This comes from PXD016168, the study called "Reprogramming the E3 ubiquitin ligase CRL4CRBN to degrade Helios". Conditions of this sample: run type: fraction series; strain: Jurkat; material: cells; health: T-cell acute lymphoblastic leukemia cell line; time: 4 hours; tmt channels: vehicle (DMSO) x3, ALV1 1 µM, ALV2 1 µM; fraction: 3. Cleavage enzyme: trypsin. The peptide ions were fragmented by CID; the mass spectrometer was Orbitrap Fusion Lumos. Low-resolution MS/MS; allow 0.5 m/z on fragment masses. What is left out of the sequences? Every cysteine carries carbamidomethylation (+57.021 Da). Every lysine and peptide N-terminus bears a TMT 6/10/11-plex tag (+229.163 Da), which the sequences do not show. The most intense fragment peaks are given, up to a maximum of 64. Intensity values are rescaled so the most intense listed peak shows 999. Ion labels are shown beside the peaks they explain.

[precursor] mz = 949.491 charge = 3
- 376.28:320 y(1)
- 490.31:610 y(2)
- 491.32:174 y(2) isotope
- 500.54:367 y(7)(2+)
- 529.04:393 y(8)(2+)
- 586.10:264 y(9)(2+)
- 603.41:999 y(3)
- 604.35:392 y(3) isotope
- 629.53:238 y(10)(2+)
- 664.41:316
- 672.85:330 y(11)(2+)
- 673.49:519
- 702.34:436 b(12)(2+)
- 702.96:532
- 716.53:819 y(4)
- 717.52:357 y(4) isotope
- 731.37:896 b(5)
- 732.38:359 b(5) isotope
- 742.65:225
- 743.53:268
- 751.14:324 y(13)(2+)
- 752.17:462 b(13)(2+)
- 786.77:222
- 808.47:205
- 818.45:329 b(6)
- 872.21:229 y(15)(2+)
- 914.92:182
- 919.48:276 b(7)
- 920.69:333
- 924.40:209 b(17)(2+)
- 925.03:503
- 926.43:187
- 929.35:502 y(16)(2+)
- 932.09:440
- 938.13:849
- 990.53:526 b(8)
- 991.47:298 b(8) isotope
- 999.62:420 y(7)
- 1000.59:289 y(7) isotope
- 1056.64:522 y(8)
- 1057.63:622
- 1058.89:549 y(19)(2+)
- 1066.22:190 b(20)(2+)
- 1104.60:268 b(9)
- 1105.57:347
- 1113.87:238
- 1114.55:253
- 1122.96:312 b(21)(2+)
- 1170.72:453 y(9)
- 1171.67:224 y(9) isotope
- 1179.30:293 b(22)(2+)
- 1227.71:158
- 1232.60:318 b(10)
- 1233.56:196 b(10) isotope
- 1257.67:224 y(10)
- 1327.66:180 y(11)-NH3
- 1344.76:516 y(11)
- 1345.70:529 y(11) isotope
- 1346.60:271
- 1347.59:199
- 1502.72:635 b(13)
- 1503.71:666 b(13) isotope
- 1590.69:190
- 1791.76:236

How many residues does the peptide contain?
Length: 24 residues.

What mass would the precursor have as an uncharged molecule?
The neutral mass is 2845.451 Da, from (m/z − 1.00728) × 3.

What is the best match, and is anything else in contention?
EDGTVSTANQNGVSSNGPGEILNK [confident]

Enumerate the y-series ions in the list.
y1, y2, y3, y4, y7, y8, y9, y10, y11, y13, y15, y16 and y19.